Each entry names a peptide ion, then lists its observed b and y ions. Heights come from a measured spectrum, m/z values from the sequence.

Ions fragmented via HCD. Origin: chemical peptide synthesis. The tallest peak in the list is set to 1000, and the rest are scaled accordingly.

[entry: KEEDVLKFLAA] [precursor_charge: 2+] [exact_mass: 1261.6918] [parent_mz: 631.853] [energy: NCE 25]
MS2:
161.092 | 175 y2; 258.145 | 87 b2; 274.176 | 134 y3; 387.187 | 99 b3; 421.245 | 102 y4; 421.735 | 16 b7++
495.269 | 183 b8++; 502.214 | 212 b4; 549.340 | 165 y5; 551.811 | 1000 b9++; 587.329 | 961 b10++; 601.283 | 316 b5
662.424 | 187 y6; 714.367 | 646 b6; 761.492 | 131 y7; 842.462 | 313 b7; 876.519 | 78 y8; 989.530 | 173 b8
1005.562 | 190 y9; 1102.614 | 139 b9; 1134.604 | 253 y10

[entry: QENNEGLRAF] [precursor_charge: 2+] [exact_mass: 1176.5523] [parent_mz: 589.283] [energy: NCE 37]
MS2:
166.086 | 219 y1; 237.123 | 72 y2; 258.108 | 84 b2; 372.151 | 28 b3; 393.224 | 332 y3; 471.225 | 32 b8++
506.309 | 163 y4; 506.744 | 136 b9++; 563.330 | 1000 y5; 692.373 | 390 y6; 806.416 | 324 y7; 920.458 | 640 y8
1049.501 | 197 y9

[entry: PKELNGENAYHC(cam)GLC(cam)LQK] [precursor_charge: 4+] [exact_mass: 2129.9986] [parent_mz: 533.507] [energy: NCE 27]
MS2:
147.113 | 191 y1; 226.155 | 58 b2; 275.171 | 35 y2; 291.666 | 22 b5++; 355.198 | 51 b3; 384.698 | 114 b7++
388.255 | 33 y3; 417.199 | 22 y10+++; 418.535 | 55 b11+++; 439.715 | 35 y7++; 441.719 | 48 b8++; 455.213 | 24 y11+++
468.282 | 48 b4; 477.238 | 25 b9++; 508.244 | 137 y8++; 548.286 | 101 y4; 555.249 | 43 y14+++; 582.325 | 38 b5
589.776 | 225 y9++; 625.294 | 302 y10++; 627.299 | 37 b11++; 639.346 | 47 b6; 661.370 | 69 y5; 678.656 | 91 y17+++
682.316 | 1000 y11++; 718.392 | 83 y6; 746.837 | 57 y12++; 768.389 | 55 b7; 775.348 | 339 y13++; 792.367 | 56 b14++
872.383 | 64 b15++; 878.422 | 121 y7; 953.469 | 31 b9

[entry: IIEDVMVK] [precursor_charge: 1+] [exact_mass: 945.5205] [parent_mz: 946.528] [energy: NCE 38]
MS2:
147.113 | 391 y1; 227.175 | 1000 b2; 246.181 | 337 y2; 377.222 | 309 y3; 471.245 | 613 b4

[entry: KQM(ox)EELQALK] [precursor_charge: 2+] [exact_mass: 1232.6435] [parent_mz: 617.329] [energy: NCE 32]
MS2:
147.113 | 290 y1; 257.161 | 164 b2; 260.197 | 32 y2; 489.252 | 24 y8++; 544.276 | 246 b9++; 977.497 | 1000 y8
1087.545 | 178 b9; 1105.556 | 440 y9

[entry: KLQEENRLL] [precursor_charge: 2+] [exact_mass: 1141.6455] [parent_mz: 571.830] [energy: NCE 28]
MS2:
132.102 | 31 y1; 242.186 | 196 b2; 245.186 | 29 y2; 370.245 | 110 b3; 401.287 | 23 y3; 449.741 | 194 b7++
451.241 | 69 y7++; 499.287 | 56 b4; 506.283 | 255 b8++; 507.783 | 55 y8++; 628.330 | 66 b5; 644.373 | 200 y5
773.415 | 437 y6; 901.474 | 1000 y7; 1014.558 | 801 y8

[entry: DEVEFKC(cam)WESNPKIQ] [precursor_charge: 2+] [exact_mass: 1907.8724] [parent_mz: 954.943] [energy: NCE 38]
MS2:
147.076 | 188 y1; 245.077 | 1000 b2; 260.160 | 153 y2; 344.145 | 315 b3; 388.255 | 76 y3; 473.188 | 197 b4
485.308 | 246 y4; 599.351 | 9 y5; 620.256 | 44 b5; 686.383 | 19 y6; 761.319 | 9 b12++; 815.426 | 11 y7
908.382 | 79 b7; 1001.505 | 13 y8; 1094.461 | 19 b8; 1161.536 | 21 y9; 1223.504 | 14 b9

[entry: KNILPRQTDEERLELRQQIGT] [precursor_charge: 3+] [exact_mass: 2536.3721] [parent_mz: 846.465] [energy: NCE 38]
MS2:
120.066 | 141 y1; 177.087 | 101 y2; 243.145 | 225 b2; 356.229 | 346 b3; 469.313 | 184 b4; 607.354 | 427 y10++
671.875 | 1000 y11++; 702.389 | 130 y6; 736.397 | 872 y12++; 740.897 | 215 b12++; 797.439 | 81 b13++; 815.473 | 393 y7
844.434 | 72 y14++; 861.960 | 203 b14++; 908.463 | 97 y15++; 944.516 | 194 y8; 996.553 | 163 b16++; 1035.040 | 81 y17++
1057.600 | 209 y9; 1060.582 | 156 b17++; 1066.600 | 642 b9; 1195.643 | 173 b10

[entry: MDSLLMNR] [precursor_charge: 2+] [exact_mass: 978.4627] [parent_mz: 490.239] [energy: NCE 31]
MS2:
175.119 | 138 y1; 247.075 | 411 b2; 267.147 | 7 y4++; 289.162 | 97 y2; 323.689 | 7 y5++; 334.107 | 282 b3
420.202 | 523 y3; 447.191 | 23 b4; 533.286 | 1000 y4; 646.370 | 287 y5; 733.403 | 988 y6; 848.429 | 726 y7

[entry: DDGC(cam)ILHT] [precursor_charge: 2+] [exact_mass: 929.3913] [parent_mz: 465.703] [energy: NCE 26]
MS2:
120.066 | 65 y1; 231.061 | 598 b2; 257.124 | 469 y2; 288.083 | 107 b3; 322.165 | 51 y5++; 350.676 | 76 y6++
370.208 | 427 y3; 406.174 | 22 b7++; 408.189 | 46 y7++; 448.113 | 110 b4; 483.293 | 533 y4; 561.197 | 36 b5
643.323 | 233 y5; 700.345 | 1000 y6; 811.340 | 16 b7; 815.372 | 48 y7

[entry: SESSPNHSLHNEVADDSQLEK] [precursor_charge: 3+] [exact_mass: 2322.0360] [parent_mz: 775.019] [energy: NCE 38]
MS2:
147.113 | 450 y1; 217.082 | 164 b2; 276.155 | 1000 y2; 304.114 | 152 b3; 389.239 | 161 y3; 538.741 | 94 b10++
595.763 | 86 b11++; 604.330 | 88 y5; 660.284 | 147 b12++; 719.357 | 107 y6; 739.301 | 45 b7; 745.337 | 67 b14++
749.363 | 89 y13++; 826.333 | 71 b8; 834.384 | 125 y7; 905.421 | 195 y8; 939.417 | 123 b9; 1004.490 | 85 y9